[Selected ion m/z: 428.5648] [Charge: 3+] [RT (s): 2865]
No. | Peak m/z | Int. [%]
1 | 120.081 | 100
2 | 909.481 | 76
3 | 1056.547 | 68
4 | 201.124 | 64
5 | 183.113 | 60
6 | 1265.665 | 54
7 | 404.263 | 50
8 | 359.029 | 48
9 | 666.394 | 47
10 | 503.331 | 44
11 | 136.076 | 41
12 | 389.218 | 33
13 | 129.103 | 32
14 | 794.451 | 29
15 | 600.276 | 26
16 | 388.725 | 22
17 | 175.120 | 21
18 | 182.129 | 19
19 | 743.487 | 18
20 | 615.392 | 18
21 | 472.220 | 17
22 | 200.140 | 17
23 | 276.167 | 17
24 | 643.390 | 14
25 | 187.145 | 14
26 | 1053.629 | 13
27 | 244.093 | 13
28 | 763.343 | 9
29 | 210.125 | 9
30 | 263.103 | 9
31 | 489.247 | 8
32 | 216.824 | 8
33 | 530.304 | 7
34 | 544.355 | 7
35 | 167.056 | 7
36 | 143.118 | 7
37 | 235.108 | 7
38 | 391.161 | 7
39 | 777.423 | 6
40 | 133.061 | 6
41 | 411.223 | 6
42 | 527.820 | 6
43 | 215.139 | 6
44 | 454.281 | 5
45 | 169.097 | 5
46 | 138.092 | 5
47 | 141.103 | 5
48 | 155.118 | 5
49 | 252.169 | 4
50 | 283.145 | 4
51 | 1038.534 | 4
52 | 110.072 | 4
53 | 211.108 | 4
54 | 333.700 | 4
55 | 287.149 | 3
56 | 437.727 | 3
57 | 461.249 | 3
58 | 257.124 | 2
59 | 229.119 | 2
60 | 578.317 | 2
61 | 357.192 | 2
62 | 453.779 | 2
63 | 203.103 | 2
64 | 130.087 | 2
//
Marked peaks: y1+ +R (175.120); y2+ +T (276.167); y3+ +K (404.263); y4+ +V (503.331); y4++ (252.169); y5+ +Y (666.394); y5++ (333.700); y6+ +Q (794.451); y7+ +D (909.481); y8+ +F (1056.547); y9++ +V (578.317); y6-NH3+ (777.423); y6-H2O++ (388.725); y6-NH3++ (389.218); y8-H2O+ (1038.534); b2-H2O+ (210.125); b2-NH3+ (211.108); b3-H2O+ (357.192); b4-H2O+ (472.220); b5-H2O+ (600.276); b6-H2O+ (763.343); a2+ (200.140); int(FD-CO) (235.108); int(DQ) (244.093); int(FD) (263.103); int(FDQ) (391.161); Imm-F (120.081); Imm-Y (136.076)
Candidate: QVFDQYVKTR
Assignment confidence: 99%
Alternative assignments: none
PTMs: none; Monoisotopic mass: 1282.6670 Da; Backbone bonds with an ion: 9 of 9; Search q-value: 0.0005; Protein match: Transcription elongation regulator 1 (TCERG1, O14776); Location: 704-713; Protein's organism: Homo sapiens; Precursor neutral mass: 1282.673 Da
Likely also present: DIFYKAIQKR (3+), giving b2+ (229.119); y4+ (544.355); y5+ (615.392); y6+ (743.487); y8+ (1053.629)

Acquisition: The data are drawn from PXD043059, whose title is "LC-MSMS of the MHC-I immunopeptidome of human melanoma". Origin (species): Homo sapiens. The peptides were not produced by a protease digestion step. Acquired on orbitrap.